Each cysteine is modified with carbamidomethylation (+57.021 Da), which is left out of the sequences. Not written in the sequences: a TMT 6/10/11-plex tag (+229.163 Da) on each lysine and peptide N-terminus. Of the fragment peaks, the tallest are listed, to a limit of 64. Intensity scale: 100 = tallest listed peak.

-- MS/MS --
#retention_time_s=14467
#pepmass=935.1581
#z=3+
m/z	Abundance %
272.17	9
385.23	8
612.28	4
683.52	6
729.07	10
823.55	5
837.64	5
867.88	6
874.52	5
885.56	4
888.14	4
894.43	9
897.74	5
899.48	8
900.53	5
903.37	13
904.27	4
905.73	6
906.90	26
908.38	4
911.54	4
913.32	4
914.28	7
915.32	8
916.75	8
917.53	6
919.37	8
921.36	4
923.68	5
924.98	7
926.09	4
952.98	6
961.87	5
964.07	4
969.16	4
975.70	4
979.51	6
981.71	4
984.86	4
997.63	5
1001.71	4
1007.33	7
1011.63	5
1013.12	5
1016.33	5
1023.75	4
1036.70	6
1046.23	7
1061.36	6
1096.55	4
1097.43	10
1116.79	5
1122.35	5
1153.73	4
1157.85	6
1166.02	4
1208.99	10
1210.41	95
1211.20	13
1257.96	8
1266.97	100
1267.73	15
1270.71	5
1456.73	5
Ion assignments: 272.17 -> y2, 385.23 -> y3, 612.28 -> y5, 899.48 -> y8, 683.52 -> b4, 997.63 -> b8, 1270.71 -> b10, 1456.73 -> b11, 729.07 -> b11²⁺, 903.37 -> b14²⁺, 952.98 -> b15²⁺, 1046.23 -> b17²⁺, 1096.55 -> b18²⁺, 1153.73 -> b19²⁺, 1210.41 -> b20²⁺, 1266.97 -> b21²⁺, 979.51 -> b8-H2O, 894.43 -> b14-H2O²⁺, 900.53 -> y8 isotope
Peptide: QLVIGGEACLWGEYVDATNLIPR
Conf.: strong
Modified residues: only the fixed ones
Error: -1.9 ppm
Share of listed intensity explained: 52%
Cleavages seen: 11 of 22
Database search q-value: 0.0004
Order taken from the database: Q1-I4, G5-A8, C9-L10, G12-Y14, D16-A17, P22-R23

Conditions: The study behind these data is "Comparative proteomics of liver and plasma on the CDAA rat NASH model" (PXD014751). The sample was taken from Rattus norvegicus. Recorded for this sample: strain: Han Wistar (RjHan:WI); time: 12 weeks on diet; diet: CDAA and CSAA animals mixed in one TMT plex. Digested with trypsin. Spectra were acquired by CID fragmentation; the instrument was Orbitrap Fusion Lumos. Expect fragment mass errors of up to 0.5 m/z.